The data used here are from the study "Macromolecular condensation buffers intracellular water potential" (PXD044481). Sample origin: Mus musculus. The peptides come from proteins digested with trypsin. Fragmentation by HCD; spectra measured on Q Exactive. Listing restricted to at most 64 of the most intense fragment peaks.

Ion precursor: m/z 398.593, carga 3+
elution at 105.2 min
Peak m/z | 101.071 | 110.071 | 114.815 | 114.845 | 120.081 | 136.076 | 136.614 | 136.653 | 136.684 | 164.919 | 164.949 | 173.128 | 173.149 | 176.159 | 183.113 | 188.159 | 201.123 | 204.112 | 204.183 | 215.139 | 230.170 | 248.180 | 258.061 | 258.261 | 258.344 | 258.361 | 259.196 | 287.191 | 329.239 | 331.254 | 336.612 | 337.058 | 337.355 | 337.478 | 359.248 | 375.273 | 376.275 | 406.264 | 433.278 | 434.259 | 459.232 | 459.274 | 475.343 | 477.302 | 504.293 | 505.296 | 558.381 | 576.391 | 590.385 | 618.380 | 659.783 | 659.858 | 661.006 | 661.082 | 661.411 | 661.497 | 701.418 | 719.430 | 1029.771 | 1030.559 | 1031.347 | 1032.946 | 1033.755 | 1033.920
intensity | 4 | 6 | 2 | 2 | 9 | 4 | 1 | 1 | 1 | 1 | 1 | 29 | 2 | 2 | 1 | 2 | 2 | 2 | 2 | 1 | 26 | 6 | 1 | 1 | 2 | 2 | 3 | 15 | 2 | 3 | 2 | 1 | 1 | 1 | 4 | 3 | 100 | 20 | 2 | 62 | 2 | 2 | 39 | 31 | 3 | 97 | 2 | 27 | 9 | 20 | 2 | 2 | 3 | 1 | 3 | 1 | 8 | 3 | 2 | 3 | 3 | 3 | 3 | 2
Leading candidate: [+229.1629]-GFAITVK[+229.1629] (99%)
Matched intensity: 84%; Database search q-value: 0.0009; Protein match: 1-acyl-sn-glycerol-3-phosphate acyltransferase delta (Agpat4, Q8K4X7); Protein positions: 210-216; Species: Mus musculus; Precursor neutral mass: 1192.757 Da; Order not shown by the fragments: none
Identified fragments:
  120.081 Imm-F
  173.128 internal-TV-CO
  183.113 internal-TV-H2O
  201.123 internal-TV
  215.139 internal-IT
  230.170 intact tag
  259.196 a1+
  287.191 b1+
  359.248 y1-NH3+
  376.275 y1+
  406.264 a2+
  434.259 b2+
  475.343 y2+
  477.302 a3+
  505.296 b3+
  558.381 y3-H2O+
  576.391 y3+
  590.385 a4+
  618.380 b4+
  701.418 b5-H2O+
  719.430 b5+